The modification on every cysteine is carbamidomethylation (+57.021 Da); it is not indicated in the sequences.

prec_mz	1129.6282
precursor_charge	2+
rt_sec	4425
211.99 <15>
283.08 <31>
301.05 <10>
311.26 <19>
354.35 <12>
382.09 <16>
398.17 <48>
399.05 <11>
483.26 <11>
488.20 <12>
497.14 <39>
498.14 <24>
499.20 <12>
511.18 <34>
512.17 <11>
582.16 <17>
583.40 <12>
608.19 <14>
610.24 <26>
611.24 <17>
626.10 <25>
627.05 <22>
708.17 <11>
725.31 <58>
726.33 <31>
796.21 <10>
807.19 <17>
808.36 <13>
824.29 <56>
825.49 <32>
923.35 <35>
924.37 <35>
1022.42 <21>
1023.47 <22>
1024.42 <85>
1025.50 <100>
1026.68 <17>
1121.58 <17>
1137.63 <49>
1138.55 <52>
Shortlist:
1. VPNADIDVVVVIPFYEVLTR	very high, 99%
Chemical formula: C106H168N24O30
Calculated mass: 2257.2358 Da
Share of listed intensity explained: 52%
Bond coverage: 11 of 19
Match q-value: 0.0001
Protein match: Homoserine kinase (thrB, P04948)
Order taken from the database: V1-N3, P13-E16, V17-R20
Annotated peaks: y(4) 488.20, y(8) 1024.42, y(9) 1137.63, b(3) 311.26, b(4) 382.09, b(5) 497.14, b(6) 610.24, b(7) 725.31, b(8) 824.29, b(9) 923.35, b(10) 1022.42, b(11) 1121.58, b(7)-17 708.17, b(8)-17 807.19, a(3) 283.08, a(6) 582.16, b(7) isotope 726.33, b(8) isotope 825.49

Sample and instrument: The sample was sourced from Bacillus subtilis subsp. subtilis NCIB 3610 = ATCC 6051 = DSM 10. Recorded for this sample: strain: NCIB 3610; material: pellicle biofilm cells; time: 28 h. Peptides were produced with trypsin as the protease. Spectra were acquired by HCD fragmentation. Expect fragment mass errors of up to 0.5 m/z.